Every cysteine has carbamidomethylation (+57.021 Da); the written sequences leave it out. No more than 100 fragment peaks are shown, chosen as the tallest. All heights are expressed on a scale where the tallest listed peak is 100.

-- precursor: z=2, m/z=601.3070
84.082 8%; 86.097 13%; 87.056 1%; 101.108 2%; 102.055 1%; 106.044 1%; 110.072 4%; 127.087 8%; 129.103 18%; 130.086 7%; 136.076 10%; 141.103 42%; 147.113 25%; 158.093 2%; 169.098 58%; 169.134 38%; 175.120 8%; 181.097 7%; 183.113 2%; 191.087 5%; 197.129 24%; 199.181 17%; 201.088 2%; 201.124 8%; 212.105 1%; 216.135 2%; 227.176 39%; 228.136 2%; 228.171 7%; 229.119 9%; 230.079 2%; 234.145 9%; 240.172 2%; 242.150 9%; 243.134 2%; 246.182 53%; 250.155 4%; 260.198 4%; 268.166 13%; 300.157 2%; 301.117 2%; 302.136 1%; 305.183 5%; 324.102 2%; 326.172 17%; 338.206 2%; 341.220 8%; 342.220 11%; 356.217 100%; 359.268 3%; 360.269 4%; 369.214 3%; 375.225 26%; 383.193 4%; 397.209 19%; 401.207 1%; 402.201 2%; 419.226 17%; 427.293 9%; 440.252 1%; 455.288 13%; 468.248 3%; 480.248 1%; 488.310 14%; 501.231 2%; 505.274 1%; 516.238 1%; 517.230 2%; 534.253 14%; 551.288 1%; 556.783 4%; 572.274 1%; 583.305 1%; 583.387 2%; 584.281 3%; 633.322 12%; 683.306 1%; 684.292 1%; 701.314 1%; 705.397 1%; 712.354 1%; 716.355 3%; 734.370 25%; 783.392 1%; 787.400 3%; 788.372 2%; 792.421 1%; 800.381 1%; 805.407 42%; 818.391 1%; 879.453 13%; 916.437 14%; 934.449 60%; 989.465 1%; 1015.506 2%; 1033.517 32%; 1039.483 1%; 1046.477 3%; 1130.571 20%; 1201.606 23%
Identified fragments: y9 = 934.449, b2 = 169.098, a2 = 141.103, y8 = 805.407, int(PV-CO) = 169.134, y10 = 1033.517, y1 = 147.113, y7 = 734.370, int(PV) = 197.129, precursor = 1201.606, y11 = 1130.571, b4 = 397.209, y1-H2O = 129.103, y4 = 419.226, int(PVE) = 326.172, y9-H2O = 916.437, y5 = 534.253, b3 = 268.166, y6 = 633.322, y2 = 234.145, int(VE) = 229.119, int(TV) = 201.124, Imm-K-NH3 = 84.082, y1-NH3 = 130.086, y3 = 305.183, b3-H2O = 250.155, y11-H2O(2+) = 556.783, a4 = 369.214, b5 = 468.248, y7-H2O = 716.355, y8-H2O = 787.400, int(TV-H2O) = 183.113, y10-H2O = 1015.506, a3 = 240.172, y4-NH3 = 402.201, y5-NH3 = 517.230, y2-H2O = 216.135, int(EA) = 201.088, int(VEA) = 300.157, Imm-K = 101.108, int(DN) = 230.079, int(DNA) = 301.117, int(EAT) = 302.136, a5 = 440.252, Imm-N = 87.056, b6-H2O = 551.288, y5-H2O = 516.238, Imm-E = 102.055, b8 = 783.392
Best hit: APVEATVDNASK (0.99)
Formula: C50H84N14O20
Monoisotopic mass: 1200.5986 Da
Mass error: +0.7 ppm
Bond coverage: 11 of 11
Measured neutral mass: 1200.599 Da

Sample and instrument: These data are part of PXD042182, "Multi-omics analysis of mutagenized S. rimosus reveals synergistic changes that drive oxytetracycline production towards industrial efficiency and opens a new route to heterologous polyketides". Source organism: Streptomyces rimosus subsp. rimosus. Sample conditions: material: cells. Digestion enzyme: trypsin. Instrument: Q Exactive HF. Fragment m/z values are singly charged equivalents where a charge could be assigned, and as recorded otherwise.